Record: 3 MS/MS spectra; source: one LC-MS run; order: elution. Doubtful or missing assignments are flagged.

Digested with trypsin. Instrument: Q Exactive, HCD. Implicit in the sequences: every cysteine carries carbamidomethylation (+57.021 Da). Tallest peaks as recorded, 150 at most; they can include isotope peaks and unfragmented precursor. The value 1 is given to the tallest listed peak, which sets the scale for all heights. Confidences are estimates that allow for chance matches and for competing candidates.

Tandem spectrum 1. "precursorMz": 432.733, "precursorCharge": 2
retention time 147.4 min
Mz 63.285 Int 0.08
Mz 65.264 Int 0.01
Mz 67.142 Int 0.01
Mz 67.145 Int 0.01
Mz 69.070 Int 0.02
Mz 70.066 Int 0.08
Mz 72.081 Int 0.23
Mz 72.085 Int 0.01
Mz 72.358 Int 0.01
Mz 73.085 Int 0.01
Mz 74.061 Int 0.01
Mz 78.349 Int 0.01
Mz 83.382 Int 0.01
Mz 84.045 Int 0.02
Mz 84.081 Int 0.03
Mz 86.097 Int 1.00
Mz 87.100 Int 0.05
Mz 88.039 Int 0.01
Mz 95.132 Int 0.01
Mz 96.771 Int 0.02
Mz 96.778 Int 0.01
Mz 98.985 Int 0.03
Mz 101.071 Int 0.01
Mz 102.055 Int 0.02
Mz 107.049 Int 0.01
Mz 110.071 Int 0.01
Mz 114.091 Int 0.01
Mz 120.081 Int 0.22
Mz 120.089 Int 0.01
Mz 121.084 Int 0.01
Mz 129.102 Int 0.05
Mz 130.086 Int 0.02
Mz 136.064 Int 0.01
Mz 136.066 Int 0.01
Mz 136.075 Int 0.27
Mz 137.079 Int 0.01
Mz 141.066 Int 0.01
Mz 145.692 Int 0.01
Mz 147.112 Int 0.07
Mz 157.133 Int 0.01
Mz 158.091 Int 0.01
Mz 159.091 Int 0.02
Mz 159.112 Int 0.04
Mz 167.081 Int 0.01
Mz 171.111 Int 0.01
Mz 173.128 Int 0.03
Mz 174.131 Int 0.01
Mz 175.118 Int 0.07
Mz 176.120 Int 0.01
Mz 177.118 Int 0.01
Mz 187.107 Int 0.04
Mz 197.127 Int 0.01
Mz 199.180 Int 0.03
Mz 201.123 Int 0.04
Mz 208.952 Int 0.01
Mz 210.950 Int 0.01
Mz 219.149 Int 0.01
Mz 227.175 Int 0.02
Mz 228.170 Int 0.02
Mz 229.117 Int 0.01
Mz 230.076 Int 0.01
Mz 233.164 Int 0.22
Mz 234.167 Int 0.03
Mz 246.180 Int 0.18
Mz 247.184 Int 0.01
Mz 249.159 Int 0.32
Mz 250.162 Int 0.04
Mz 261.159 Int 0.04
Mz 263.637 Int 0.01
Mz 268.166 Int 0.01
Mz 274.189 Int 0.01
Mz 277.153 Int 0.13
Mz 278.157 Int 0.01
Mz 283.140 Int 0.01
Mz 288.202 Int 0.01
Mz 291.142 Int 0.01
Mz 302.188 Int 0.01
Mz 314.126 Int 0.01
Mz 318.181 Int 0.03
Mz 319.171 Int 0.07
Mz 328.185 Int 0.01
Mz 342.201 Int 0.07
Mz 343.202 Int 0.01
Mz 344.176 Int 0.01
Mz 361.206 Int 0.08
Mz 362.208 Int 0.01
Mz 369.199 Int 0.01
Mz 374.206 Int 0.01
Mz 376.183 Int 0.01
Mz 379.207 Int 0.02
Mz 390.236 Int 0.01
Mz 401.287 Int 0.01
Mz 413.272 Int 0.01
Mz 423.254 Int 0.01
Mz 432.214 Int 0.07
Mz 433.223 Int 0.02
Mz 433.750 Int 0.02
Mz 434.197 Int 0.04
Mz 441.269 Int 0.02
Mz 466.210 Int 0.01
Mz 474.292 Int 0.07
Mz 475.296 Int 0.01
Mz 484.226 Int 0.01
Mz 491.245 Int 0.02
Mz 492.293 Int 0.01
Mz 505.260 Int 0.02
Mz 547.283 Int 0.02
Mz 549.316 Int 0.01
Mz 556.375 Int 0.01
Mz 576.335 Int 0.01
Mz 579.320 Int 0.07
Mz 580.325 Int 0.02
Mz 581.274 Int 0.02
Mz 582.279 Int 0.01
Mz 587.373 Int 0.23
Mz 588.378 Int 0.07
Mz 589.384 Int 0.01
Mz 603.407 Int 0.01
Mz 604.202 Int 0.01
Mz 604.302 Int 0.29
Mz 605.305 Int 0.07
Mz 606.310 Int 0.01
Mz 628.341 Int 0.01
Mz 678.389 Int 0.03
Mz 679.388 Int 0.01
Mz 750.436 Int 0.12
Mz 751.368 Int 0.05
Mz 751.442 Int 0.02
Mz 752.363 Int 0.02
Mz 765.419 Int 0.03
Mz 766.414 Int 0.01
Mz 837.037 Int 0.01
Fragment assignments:
175.12: y1 +R
274.19: y2 +V
547.28: y5 +TDG
604.30: y6 +G
751.37: y7 +F
261.16: b2 +LF
318.18: b3 +G
158.09: y1-NH3
233.16: a2
72.08: V immonium
74.06: T immonium
86.10: L/I immonium
88.04: D immonium
120.08: F immonium
73.09: V immonium isotope
87.10: L/I immonium isotope
121.08: F immonium isotope
176.12: y1 isotope
234.17: a2 isotope
605.31: y6 isotope
606.31: y6 2nd isotope
Best match: LFGTDGVR
Match confidence: 0.45
Alternatives: -

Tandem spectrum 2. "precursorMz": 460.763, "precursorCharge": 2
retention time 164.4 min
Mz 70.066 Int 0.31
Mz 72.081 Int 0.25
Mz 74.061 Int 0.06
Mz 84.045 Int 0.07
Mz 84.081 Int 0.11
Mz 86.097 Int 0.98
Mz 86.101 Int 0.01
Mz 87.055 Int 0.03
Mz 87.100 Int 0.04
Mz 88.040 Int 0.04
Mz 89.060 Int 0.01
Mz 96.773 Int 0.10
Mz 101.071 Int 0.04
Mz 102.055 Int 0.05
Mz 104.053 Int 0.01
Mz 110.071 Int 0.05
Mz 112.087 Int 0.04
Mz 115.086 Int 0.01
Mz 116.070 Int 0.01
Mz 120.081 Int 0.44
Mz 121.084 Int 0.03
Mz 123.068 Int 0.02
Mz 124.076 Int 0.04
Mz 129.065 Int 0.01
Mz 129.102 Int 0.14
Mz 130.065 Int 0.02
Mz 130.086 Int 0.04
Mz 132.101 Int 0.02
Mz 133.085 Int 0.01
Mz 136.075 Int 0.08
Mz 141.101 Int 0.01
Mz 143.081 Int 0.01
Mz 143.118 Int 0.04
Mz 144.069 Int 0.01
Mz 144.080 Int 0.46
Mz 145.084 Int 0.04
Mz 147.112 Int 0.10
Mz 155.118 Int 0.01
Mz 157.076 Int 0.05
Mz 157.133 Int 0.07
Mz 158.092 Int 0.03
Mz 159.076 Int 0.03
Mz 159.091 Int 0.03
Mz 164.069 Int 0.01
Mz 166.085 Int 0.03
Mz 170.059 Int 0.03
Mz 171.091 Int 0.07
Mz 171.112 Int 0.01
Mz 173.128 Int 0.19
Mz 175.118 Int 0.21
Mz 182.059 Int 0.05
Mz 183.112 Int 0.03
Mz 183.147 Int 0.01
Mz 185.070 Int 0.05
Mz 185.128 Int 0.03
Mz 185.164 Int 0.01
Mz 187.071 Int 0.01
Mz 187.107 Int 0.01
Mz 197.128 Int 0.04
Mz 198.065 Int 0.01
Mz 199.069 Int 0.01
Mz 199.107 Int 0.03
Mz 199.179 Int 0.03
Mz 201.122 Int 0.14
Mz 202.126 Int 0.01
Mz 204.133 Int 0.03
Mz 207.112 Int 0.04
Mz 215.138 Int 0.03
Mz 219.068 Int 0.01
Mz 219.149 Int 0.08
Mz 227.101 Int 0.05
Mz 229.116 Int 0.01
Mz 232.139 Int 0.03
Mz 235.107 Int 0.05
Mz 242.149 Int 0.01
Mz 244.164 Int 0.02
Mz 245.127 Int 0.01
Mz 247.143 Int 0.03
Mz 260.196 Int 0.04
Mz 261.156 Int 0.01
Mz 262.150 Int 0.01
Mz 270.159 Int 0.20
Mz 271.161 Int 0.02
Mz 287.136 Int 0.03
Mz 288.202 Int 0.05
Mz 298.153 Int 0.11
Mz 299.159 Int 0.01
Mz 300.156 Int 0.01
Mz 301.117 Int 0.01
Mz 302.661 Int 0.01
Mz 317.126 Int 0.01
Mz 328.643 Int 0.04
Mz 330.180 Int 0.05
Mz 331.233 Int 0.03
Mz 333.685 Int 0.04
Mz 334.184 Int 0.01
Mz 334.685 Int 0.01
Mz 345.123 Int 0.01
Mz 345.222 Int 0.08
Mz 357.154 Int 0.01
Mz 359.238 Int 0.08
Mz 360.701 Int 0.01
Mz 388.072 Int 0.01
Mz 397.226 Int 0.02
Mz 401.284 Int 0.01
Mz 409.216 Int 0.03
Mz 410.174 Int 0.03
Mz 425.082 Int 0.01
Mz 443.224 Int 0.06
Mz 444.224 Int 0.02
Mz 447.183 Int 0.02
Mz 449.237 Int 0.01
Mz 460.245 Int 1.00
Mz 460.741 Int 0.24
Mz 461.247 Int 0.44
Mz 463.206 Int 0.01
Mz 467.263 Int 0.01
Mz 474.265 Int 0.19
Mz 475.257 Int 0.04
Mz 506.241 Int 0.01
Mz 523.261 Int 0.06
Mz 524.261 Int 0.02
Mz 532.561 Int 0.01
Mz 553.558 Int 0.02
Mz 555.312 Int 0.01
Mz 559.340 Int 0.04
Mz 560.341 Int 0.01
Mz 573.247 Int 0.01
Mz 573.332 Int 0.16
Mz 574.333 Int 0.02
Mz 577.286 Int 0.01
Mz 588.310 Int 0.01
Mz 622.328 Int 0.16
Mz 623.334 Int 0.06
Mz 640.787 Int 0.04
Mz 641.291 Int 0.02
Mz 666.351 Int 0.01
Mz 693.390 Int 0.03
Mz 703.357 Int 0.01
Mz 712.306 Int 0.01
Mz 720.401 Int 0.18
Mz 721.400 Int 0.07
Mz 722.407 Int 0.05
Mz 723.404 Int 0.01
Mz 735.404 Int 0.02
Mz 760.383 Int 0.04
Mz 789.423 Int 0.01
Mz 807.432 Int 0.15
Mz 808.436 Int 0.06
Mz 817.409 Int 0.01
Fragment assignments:
175.12: y1 +R
288.20: y2 +I
359.24: y3 +A
474.27: y4 +D
573.33: y5 +V
720.40: y6 +F
360.70: y6++
807.43: y7 +S
201.12: b2 +LS
158.09: y1-NH3
789.42: y7-H2O
183.11: b2-H2O
330.18: b3-H2O
173.13: a2
157.13: internal-AI-CO
159.08: internal-DA-CO
185.13: internal-AI
187.07: internal-DA
207.11: internal-SF-CO
219.15: internal-FV-CO
235.11: internal-SF
247.14: internal-FV
300.16: internal-DAI
72.08: V immonium
86.10: L/I immonium
88.04: D immonium
112.09: R-NH3 immonium
120.08: F immonium
87.10: L/I immonium isotope
121.08: F immonium isotope
202.13: b2 isotope
574.33: y5 isotope
721.40: y6 isotope
722.41: y6 2nd isotope
723.40: y6 3rd isotope
808.44: y7 isotope
Best match: LSFVDAIR
Match confidence: 0.98
Alternatives: -

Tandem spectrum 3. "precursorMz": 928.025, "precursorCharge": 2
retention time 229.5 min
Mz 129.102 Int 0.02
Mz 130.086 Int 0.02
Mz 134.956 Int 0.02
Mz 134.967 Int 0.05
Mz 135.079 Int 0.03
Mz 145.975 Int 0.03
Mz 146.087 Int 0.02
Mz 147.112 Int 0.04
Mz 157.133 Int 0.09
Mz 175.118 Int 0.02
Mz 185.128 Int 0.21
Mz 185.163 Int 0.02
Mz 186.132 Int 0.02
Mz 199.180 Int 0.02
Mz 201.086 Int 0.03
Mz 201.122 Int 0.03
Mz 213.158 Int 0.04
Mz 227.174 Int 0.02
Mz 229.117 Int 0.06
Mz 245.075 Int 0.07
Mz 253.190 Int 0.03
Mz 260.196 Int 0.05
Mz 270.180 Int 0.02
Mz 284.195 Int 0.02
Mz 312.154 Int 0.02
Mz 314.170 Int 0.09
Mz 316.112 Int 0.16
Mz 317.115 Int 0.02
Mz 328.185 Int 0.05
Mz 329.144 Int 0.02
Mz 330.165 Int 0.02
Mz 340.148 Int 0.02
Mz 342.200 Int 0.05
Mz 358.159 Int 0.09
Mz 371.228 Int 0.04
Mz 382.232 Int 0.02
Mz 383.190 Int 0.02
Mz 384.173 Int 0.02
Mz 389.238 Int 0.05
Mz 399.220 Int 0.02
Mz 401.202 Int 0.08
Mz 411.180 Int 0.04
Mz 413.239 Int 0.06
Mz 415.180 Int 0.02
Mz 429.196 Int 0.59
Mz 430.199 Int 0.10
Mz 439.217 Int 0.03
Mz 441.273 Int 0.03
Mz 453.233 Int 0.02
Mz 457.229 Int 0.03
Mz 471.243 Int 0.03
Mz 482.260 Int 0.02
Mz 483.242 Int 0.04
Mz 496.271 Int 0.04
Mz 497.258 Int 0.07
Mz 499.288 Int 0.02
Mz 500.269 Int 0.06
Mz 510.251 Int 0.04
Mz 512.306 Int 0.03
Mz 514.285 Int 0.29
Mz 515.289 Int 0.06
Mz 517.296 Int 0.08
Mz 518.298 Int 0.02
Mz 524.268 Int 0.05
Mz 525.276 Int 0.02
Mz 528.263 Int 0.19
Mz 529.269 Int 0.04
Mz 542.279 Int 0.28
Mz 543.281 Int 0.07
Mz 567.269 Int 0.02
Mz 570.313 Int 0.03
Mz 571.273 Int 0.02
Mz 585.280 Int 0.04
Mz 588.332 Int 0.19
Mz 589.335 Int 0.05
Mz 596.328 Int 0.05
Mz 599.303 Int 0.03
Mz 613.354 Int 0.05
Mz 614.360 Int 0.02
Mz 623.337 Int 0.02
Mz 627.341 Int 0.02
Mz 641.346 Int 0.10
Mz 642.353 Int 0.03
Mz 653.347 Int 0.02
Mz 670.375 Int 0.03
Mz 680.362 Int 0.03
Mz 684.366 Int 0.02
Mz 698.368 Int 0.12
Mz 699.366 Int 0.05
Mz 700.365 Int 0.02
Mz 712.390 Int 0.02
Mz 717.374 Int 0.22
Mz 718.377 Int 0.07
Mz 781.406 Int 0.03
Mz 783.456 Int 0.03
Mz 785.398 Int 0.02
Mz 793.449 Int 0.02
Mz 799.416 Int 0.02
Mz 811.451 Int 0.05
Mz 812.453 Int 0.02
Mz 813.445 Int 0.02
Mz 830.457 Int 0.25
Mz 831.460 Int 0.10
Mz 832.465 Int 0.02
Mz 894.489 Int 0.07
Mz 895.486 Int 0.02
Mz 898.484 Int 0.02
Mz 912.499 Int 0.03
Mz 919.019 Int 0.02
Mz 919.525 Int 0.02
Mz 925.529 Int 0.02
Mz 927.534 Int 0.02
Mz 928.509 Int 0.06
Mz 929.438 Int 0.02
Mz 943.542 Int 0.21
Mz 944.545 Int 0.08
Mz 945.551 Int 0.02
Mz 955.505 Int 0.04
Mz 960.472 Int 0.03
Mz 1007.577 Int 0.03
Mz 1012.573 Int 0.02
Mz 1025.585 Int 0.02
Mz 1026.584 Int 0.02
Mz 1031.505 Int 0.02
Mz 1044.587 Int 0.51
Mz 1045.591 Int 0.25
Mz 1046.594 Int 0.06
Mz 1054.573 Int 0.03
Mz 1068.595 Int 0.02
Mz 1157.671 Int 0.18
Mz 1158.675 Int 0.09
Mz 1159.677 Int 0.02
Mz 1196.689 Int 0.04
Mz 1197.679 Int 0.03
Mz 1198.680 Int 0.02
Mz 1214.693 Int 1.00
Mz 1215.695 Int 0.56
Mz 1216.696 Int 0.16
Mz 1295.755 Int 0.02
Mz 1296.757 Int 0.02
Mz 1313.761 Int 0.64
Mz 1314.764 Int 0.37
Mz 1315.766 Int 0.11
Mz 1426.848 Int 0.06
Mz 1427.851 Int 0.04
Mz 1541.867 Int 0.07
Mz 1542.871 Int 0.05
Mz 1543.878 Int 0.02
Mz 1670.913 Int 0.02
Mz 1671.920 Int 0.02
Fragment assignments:
147.11: y1 +K
260.20: y2 +L
389.24: y3 +E
517.30: y4 +Q
588.33: y5 +A
717.37: y6 +E
830.46: y7 +L
943.54: y8 +L
1044.59: y9 +T
1157.67: y10 +L
1214.69: y11 +G
1313.76: y12 +V
1426.85: y13 +I
1541.87: y14 +D
1670.91: y15 +E
185.13: b2 +LA
314.17: b3 +E
429.20: b4 +D
542.28: b5 +I
641.35: b6 +V
698.37: b7 +G
811.45: b8 +L
912.50: b9 +T
1025.59: b10 +L
129.10: y1-H2O
130.09: y1-NH3
371.23: y3-H2O
499.29: y4-H2O
500.27: y4-NH3
925.53: y8-H2O
514.29: y9-NH3++
1196.69: y11-H2O
1295.76: y12-H2O
524.27: b5-H2O
623.34: b6-H2O
680.36: b7-H2O
793.45: b8-H2O
894.49: b9-H2O
1007.58: b10-H2O
157.13: a2
401.20: a4
613.35: a6
670.38: a7
783.46: a8
919.02: prec-H2O++
185.16: internal-IV-CO
199.18: internal-LL-CO
201.09: internal-AE
201.12: internal-DI-CO
213.16: internal-IV
227.17: internal-LL
229.12: internal-DI
245.08: internal-ED
270.18: internal-IVG
316.11: internal-AED
328.19: internal-DIV
329.14: internal-EAQ
340.15: internal-EDI-H2O
358.16: internal-EDI
457.23: internal-EDIV
186.13: b2 isotope
317.12: internal-AED isotope
430.20: b4 isotope
518.30: y4 isotope
525.28: b5-H2O isotope
543.28: b5 isotope
589.34: y5 isotope
614.36: a6 isotope
642.35: b6 isotope
699.37: b7 isotope
700.37: b7 2nd isotope
718.38: y6 isotope
812.45: b8 isotope
831.46: y7 isotope
832.47: y7 2nd isotope
895.49: b9-H2O isotope
919.53: prec-H2O++ isotope
944.55: y8 isotope
945.55: y8 2nd isotope
1026.58: b10 isotope
1045.59: y9 isotope
1046.59: y9 2nd isotope
1158.68: y10 isotope
1159.68: y10 2nd isotope
1215.70: y11 isotope
1216.70: y11 2nd isotope
1296.76: y12-H2O isotope
1314.76: y12 isotope
1315.77: y12 2nd isotope
1427.85: y13 isotope
1542.87: y14 isotope
1543.88: y14 2nd isotope
1671.92: y15 isotope
Best match: LAEDIVGLTLLEAQELK
Match confidence: 0.99
Alternatives: -